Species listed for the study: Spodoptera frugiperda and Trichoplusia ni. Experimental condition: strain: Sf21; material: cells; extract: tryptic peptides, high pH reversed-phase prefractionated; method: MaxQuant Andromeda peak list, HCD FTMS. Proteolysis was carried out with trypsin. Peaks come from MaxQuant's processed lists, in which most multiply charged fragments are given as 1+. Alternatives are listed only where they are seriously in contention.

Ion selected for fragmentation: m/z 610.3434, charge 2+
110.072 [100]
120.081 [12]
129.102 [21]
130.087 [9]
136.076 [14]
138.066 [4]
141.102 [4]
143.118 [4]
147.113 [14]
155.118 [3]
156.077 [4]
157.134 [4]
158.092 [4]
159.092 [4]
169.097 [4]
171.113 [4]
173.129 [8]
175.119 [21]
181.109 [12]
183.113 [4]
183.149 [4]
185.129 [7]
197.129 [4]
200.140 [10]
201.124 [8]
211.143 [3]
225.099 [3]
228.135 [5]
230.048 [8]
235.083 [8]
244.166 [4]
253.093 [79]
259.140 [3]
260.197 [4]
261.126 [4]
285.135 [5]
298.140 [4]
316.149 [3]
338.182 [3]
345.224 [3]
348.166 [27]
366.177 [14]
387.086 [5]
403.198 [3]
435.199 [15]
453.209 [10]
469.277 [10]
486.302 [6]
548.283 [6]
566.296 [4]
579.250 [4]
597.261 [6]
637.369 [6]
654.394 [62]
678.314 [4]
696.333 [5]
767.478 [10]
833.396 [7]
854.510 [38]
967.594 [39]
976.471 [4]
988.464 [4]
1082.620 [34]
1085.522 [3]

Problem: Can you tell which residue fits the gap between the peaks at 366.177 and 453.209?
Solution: The interval measures 87.032 and matches serine (S), residue mass 87.032.

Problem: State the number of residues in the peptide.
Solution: 11 residues in total.

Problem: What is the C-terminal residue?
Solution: Arginine, written R.

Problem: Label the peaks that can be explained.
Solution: 175.12 = y_1; 486.30 = y_4; 654.39 = y_6; 767.48 = y_7; 854.51 = y_8; 967.59 = y_9; 1082.62 = y_10; 253.09 = b_2; 366.18 = b_3; 453.21 = b_4; 566.30 = b_5; 158.09 = y_1-NH3; 259.14 = y_2-NH3; 469.28 = y_4-NH3; 637.37 = y_6-NH3; 235.08 = b_2-H2O; 348.17 = b_3-H2O; 435.20 = b_4-H2O; 548.28 = b_5-H2O; 225.10 = a_2; 338.18 = a_3; 141.10 = internal PA-CO; 169.10 = internal PA; 173.13 = internal IS-CO; 183.11 = internal IS-H2O; 183.15 = internal LP-CO; 201.12 = internal IS; 211.14 = internal LP; 298.14 = internal DIS-H2O; 316.15 = internal DIS; 110.07 = immonium H

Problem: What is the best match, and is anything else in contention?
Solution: HDISLPAPITR
ID confidence: very strong